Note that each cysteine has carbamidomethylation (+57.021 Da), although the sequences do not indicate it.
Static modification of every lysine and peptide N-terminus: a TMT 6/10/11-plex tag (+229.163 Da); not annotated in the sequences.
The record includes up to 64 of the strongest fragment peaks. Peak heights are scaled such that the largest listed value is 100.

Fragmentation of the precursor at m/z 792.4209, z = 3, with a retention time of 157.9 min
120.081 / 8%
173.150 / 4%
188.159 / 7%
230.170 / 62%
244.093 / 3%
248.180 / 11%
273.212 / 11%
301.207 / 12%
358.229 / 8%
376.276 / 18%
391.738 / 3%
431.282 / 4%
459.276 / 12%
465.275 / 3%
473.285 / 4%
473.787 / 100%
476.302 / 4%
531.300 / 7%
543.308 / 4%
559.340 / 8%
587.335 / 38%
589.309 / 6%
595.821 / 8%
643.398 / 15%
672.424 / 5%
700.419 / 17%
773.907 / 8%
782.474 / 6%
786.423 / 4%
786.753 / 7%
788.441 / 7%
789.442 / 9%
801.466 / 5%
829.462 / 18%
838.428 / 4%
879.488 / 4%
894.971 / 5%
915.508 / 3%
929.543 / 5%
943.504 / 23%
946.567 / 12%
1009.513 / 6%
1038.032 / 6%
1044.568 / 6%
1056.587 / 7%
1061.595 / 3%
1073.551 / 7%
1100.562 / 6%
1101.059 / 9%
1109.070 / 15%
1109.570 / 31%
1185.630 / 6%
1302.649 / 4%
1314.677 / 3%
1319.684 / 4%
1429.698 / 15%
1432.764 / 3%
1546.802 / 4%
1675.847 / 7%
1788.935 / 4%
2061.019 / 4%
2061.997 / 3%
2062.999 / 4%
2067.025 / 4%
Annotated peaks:
376.276  y1+
643.398  y4+
946.567  y6+
473.787  y6++
1061.595  y7+
531.300  y7++
595.821  y8++
1319.684  y9+
1432.764  y10+
1546.802  y11+
773.907  y11++
1675.847  y12+
838.428  y12++
1788.935  y13+
894.971  y13++
1009.513  y15++
1038.032  y16++
301.207  b1+
358.229  b2+
459.276  b3+
587.335  b4+
700.419  b5+
829.462  b6+
943.504  b7+
1056.587  b8+
1185.630  b9+
1314.677  b10+
1429.698  b11+
782.474  y5-NH3+
391.738  y5-NH3++
929.543  y6-NH3+
465.275  y6-NH3++
1044.568  y7-NH3+
1302.649  y9-NH3+
273.212  a1+
431.282  a3+
559.340  a4+
672.424  a5+
801.466  a6+
915.508  a7+
786.423  precursor-H2O+++
786.753  precursor-NH3+++
244.093  int. EN
120.081  immonium F
230.170  whole tag
Proposed sequence: AGTQIENIEEDFRD[Dehydrated]GLK
Confidence in the match: 85%
Competing matches: another sequence or form 15%
PTMs: dehydration on D14
Precursor mass error: -5.3 ppm
Explained intensity: 78%
Bonds covered: 13 of 16
From protein: Alpha-actinin-1 (ACTN1, P12814)
Organism: Homo sapiens
Measured neutral mass: 2374.241 Da

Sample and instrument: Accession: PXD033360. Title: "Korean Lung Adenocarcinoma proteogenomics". Sample organism: Homo sapiens. Sample conditions: material: lung tissue; clinical group: never-smoker lung adenocarcinoma without EGFR or ALK alteration; extract: tryptic peptides, high-pH reversed-phase fraction, global proteome; fraction: 21. Digestion of the proteins employed trypsin. Spectra were acquired by HCD fragmentation; the instrument was Q Exactive.